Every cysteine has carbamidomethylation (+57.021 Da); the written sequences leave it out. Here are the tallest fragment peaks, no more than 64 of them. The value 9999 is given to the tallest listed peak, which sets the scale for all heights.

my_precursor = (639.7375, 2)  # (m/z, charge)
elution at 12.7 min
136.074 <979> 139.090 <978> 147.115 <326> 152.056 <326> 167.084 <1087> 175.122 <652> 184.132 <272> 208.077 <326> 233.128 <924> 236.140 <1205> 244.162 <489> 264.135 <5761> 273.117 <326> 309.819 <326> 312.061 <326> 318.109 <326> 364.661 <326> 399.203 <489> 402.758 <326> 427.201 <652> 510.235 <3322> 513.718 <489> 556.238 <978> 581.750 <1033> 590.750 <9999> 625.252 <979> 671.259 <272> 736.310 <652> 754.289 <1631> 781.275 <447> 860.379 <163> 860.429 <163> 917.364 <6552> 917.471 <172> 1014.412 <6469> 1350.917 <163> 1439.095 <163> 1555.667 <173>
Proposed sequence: S(+79.97)PPYEDGYDR
Confidence in the match: secure
Mods: phosphorylation on S1
Precursor error: +0.2 ppm
Intensity explained: 79%
Bonds covered: 7 of 9
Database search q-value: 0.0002
Precursor neutral mass: 1277.460 Da
Marked peaks:
mz,ion
136.074,imm. Y
167.084,b2-H3PO4
175.122,y1
264.135,b3-H3PO4
273.117,y2-NH3
427.201,b4-H3PO4
510.235,y4
556.238,y9^2
590.750,precursor-H3PO4^2
625.252,y5
671.259,b6-H3PO4
754.289,y6
917.364,y7
1014.412,y8

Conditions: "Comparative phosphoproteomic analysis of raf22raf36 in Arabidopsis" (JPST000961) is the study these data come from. The sample material stems from Arabidopsis thaliana. The protease here was trypsin. The mass spectrometer was TripleTOF 5600.